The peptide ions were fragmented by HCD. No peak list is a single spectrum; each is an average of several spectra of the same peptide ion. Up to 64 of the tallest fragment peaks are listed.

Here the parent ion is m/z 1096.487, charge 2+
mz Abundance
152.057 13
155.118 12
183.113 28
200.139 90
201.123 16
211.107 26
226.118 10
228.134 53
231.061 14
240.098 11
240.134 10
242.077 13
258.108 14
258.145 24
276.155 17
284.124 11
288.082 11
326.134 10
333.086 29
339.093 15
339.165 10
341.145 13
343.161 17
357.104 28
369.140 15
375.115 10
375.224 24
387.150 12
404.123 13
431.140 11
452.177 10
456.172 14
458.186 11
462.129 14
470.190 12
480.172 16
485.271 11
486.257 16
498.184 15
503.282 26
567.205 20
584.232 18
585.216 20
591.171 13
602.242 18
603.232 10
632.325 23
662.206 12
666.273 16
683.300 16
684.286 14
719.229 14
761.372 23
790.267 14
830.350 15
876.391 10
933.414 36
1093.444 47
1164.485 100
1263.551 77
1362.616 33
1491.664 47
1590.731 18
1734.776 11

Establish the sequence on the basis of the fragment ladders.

Since the precursor at m/z 1096.487 has charge 2+, its neutral mass is 2190.959 Da.

For the y series, read from the C-terminus and start from water plus a proton (19.018):
y2 276.155: +257.137 = a gap (could be E + K, or R + T, in either order)
y3 375.224: +99.069 = V
y4 503.282: +128.058 = Q
y5 632.325: +129.043 = E
y6 761.372: +129.047 = E
y7 876.391: +115.019 = D
y8 933.414: +57.023 = G
y 1093.444: +160.030 = a gap (could be C + G, in either order)
y 1164.485: +71.041 = A
y 1263.551: +99.066 = V
y 1362.616: +99.065 = V
y 1491.664: +129.048 = E
y 1590.731: +99.067 = V
y 1734.776: +144.045 = a gap (could be G + S, in either order)
The gap from the last y ion to the whole peptide (MH+) is 457.19, which corresponds to a gap, left open

Starting from a proton (1.007), the b series reads from the N-terminus:
b2 228.134: +227.127 = a gap (could be A + R, or L/I + N, or Q + V, in either order)
b3 343.161: +115.027 = D
b4 458.186: +115.025 = D
b6 602.242: +144.056 = a gap (could be G + S, in either order)
b8 830.350: +228.108 = a gap (could be D + L/I, or E + V, or M + P, in either order)

The steps fix <gap 227.127>DD<gap 144.056>VEVVA<gap 160.030>GDEEQV<gap 257.137>, where a mass stands for residues that they leave open.

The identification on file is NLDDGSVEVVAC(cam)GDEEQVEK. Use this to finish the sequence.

227.127: NL, 227.127 by calculation
144.056: GS, 144.053 by calculation
160.030: C(cam), 160.031 by calculation
257.137: EK, 257.138 by calculation
Its calculated mass is 2190.959 Da, and the precursor gives 2190.959.

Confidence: 0.99
Peak identities:
a2 200.139
b2-NH3 211.107
b2 228.134
DD internal 231.061
EQ-H2O internal 240.098
EQ internal 258.108
y2-H2O 258.145
y2 276.155
DDG internal 288.082
b3-NH3 326.134
C(cam)GD internal 333.086
b3 343.161
EEQ-H2O internal 369.140
DDGS internal 375.115
y3 375.224
EEQ internal 387.150
AC(cam)GD internal 404.123
GDEE internal 431.140
b4 458.186
C(cam)GDE internal 462.129
y4-H2O 485.271
y4-NH3 486.257
b5-NH3 498.184
y4 503.282
b6-H2O 584.232
b6-NH3 585.216
b6 602.242
y5 632.325
b7-H2O 683.300
b7-NH3 684.286
y6 761.372
b8 830.350
y7 876.391
y8 933.414
y9 1093.444
y10 1164.485
y11 1263.551
y12 1362.616
y13 1491.664
y14 1590.731
y16 1734.776